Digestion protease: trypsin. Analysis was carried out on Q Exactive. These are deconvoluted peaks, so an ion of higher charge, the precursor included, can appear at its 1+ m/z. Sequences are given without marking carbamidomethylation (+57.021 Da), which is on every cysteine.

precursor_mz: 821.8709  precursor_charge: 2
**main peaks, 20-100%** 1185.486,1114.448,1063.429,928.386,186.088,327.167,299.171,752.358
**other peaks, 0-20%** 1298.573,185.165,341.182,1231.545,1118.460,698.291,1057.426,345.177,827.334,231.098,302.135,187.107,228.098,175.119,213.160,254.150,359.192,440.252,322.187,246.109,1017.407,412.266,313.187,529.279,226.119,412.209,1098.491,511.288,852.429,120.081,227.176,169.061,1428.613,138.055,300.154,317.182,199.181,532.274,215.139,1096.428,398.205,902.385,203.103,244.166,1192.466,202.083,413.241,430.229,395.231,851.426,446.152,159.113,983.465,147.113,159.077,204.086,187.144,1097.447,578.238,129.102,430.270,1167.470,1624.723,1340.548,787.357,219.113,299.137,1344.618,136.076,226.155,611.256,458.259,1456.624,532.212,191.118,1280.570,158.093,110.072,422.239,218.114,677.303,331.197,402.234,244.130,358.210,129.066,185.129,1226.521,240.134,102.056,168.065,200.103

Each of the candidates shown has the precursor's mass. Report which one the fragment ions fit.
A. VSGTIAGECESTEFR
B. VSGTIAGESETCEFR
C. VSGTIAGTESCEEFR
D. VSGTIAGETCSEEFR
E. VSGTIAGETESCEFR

VSGTIAGETESCEFR, labeled E. Matched ions (b and y): 12 for A, 13 for B, 12 for C, 13 for D and 15 for E.

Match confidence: 99%
Peaks accounted for: {"imm(E)": 102.056, "imm(F)": 120.081, "AG internal": 129.066, "y1-NH3": 158.093, "GT internal": 159.077, "a2": 159.113, "y1": 175.119, "IA internal": 185.129, "b2": 187.107, "TI-CO internal": 187.144, "ET-CO internal": 203.103, "TI internal": 215.139, "b3-H2O": 226.119, "SGT-H2O internal": 228.098, "ET internal": 231.098, "b3": 244.130, "SGT internal": 246.109, "a4": 317.182, "y2": 322.187, "b4-H2O": 327.167, "b4": 345.177, "SGTI internal": 359.192, "a5": 430.270, "b5-H2O": 440.252, "b5": 458.259, "b6-H2O": 511.288, "y4": 611.256, "y5": 698.291, "y6": 827.334, "y7": 928.386, "y8": 1057.426, "y9-H2O": 1096.428, "y9": 1114.448, "y10-H2O": 1167.470, "y10": 1185.486, "y11-H2O": 1280.570, "y11": 1298.573, "y13": 1456.624}